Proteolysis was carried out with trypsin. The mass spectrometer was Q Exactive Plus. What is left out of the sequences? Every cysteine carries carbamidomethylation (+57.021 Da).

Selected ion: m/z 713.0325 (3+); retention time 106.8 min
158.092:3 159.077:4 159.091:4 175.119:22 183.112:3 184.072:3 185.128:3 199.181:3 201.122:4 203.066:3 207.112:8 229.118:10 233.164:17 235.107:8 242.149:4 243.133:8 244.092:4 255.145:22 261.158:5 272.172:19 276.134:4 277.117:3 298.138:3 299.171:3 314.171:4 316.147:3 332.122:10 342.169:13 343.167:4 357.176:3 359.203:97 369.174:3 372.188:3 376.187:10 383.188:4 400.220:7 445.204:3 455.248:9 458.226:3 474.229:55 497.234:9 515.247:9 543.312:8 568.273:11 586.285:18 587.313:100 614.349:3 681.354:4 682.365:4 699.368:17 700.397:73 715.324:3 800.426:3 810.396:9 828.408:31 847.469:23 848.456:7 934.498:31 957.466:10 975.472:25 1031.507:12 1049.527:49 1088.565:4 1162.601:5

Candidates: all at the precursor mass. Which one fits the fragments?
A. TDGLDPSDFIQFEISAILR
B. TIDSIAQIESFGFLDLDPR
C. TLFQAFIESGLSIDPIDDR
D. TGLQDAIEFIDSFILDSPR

Option D.

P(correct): 0.99
Labelled peaks:
158.092 y1-NH3
159.077 b2
175.119 y1
185.128 internal-AI
201.122 internal-ID-CO
203.066 internal-DS
207.112 internal-SF-CO
229.118 internal-ID
233.164 internal-FI-CO
235.107 internal-SF
242.149 internal-LQ
243.133 internal-IE
244.092 internal-QD
255.145 y2-NH3
261.158 internal-FI
272.172 y2
277.117 internal-EF
299.171 internal-GLQ
314.171 internal-AIE
357.176 internal-LQD
359.203 y3
376.187 internal-FID
383.188 b4-NH3
400.220 b4
474.229 y4
497.234 b5-H2O
515.247 b5
568.273 b6-H2O
586.285 b6
587.313 y5
681.354 b7-H2O
699.368 b7
700.397 y6
810.396 b8-H2O
828.408 b8
847.469 y7
934.498 y8
957.466 b9-H2O
975.472 b9
1031.507 y9-H2O
1049.527 y9
1088.565 b10
1162.601 y10